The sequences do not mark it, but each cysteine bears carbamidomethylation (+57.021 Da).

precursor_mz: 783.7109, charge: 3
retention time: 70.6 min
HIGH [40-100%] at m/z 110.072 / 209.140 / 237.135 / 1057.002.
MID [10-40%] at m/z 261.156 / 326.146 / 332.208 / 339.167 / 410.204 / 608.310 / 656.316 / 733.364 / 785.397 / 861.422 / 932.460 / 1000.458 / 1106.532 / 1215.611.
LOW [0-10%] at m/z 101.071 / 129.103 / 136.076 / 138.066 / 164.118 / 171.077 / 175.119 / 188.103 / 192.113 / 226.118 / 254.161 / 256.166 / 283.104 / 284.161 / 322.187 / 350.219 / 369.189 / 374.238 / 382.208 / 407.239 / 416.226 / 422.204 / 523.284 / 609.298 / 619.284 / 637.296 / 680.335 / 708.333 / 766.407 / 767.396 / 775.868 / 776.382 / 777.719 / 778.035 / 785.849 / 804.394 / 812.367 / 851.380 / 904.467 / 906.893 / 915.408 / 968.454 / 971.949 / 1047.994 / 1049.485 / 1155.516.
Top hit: HVIGLQMGSN[+0.9840]RGASQAGMTGYGR [98%]
Modifications: deamidation on N10 | Elemental formula: C96H157N33O32S2 | Monoisotopic mass: 2348.1114 Da | Bond coverage: 11 of 22 | Species: Homo sapiens | Stretches of unproven order: G8-N10, G12-Q15, A16-G22
Annotation: 1057.00 y_21^2, 209.14 a_2, 237.14 b_2, 110.07 H immonium, 1000.46 y_20^2, 332.21 b_3-H2O, 1106.53 y_22^2, 656.32 y_13^2, 915.41 y_18^2, 350.22 b_3, 175.12 y_1, 785.85 y_16^2, 851.38 y_17^2, 971.95 y_19^2, 136.08 Y immonium, 778.04 parent-NH3^3, 777.72 parent-H2O^3, 1047.99 y_21-H2O^2, 407.24 b_4, 906.89 y_18-NH3^2, 101.07 Q immonium, 812.37 y_8, 1155.52 y_12

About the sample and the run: Organism(s): Homo sapiens. Sample details: material: prostate tissue, FFPE radical prostatectomy; method: Super-SILAC spike-in standard, Q Exactive; extract: whole cell protein extract, FASP digest, SAX fractionation. Peptides were produced with trypsin as the protease. Note that fragmentation was by HCD.